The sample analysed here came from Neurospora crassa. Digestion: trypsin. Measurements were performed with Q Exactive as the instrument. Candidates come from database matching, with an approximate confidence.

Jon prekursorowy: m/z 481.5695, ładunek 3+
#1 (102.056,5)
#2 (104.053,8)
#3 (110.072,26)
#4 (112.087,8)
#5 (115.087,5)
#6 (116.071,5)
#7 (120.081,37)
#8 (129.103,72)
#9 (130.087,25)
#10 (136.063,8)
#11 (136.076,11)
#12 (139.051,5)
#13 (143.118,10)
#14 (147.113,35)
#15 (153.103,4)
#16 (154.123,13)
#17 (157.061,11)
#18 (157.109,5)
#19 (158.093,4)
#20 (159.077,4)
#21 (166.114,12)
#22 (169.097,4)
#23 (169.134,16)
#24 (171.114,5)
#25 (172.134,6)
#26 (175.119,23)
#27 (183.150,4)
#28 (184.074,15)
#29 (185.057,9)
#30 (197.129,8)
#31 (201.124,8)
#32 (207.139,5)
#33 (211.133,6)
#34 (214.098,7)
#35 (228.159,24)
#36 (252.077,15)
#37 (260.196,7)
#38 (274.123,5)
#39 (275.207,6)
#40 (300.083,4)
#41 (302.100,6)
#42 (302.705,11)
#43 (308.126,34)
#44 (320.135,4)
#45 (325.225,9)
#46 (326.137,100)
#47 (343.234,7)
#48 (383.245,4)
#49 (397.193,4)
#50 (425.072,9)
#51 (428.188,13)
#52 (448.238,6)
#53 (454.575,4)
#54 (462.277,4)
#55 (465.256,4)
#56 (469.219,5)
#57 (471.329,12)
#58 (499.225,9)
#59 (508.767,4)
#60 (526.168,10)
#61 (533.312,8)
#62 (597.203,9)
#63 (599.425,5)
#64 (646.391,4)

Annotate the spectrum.
ion	m/z
y1+ +K	147.113
y2+ +K	275.207
y4+ +PV	471.329
y5+ +K	599.425
y1-H2O+	129.103
y1-NH3+	130.087
b2-H3PO4+	185.057
b3-H3PO4+	300.083
immonium F	120.081

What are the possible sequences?
S[Phospho]DDDAFIKPVKK
Confidence: near certain
Other contenders: none close

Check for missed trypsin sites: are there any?
1 left uncut: after K11.

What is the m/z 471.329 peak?
Peak m/z 471.329 -> y4+: the last 4 residues (PVKK), charge 1+.

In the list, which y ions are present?
y1, y2, y4 and y5.